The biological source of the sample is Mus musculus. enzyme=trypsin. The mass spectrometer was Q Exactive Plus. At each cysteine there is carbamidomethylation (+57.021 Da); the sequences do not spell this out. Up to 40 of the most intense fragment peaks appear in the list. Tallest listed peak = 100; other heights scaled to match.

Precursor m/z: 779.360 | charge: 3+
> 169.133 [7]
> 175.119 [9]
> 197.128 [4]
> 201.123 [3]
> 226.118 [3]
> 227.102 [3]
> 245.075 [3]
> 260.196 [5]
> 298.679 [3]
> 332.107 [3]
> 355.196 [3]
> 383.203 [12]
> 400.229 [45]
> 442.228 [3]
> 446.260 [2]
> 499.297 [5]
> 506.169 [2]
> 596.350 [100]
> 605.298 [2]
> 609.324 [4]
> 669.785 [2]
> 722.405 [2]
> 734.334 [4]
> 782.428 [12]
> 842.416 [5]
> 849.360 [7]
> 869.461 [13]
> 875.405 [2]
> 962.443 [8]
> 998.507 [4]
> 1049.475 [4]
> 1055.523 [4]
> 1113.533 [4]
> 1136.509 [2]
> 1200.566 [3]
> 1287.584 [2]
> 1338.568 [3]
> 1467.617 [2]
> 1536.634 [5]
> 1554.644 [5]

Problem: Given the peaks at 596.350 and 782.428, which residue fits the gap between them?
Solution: The distance between the peaks is 186.078, which fits the residue mass of tryptophan (W), 186.079.

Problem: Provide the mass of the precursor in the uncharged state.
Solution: With 1.00728 as the proton mass, (m/z − 1.00728) × 3 = 2335.058 Da.

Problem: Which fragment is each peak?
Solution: y5 at 596.350, y3 at 400.229, y7 at 869.461, y6 at 782.428, y3-NH3 at 383.203, y1 at 175.119, b8 at 962.443, b7 at 849.360, internal PV-CO at 169.133, y4 at 499.297, b14-H2O at 1536.634, b14 at 1554.644, internal PV at 197.128, y8 at 998.507, b6 at 734.334, y9 at 1113.533, b9 at 1049.475, y5++ at 298.679, internal ED at 245.075, internal LS at 201.123, internal PE at 227.102, internal PEK at 355.196, b12 at 1338.568, internal PQ at 226.118, y10 at 1200.566, internal SDE at 332.107, b4 at 442.228, y11 at 1287.584, b13 at 1467.617, b10 at 1136.509, b12++ at 669.785

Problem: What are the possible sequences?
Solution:
1) SPEKYEDLSSSDESWPVPQR 99%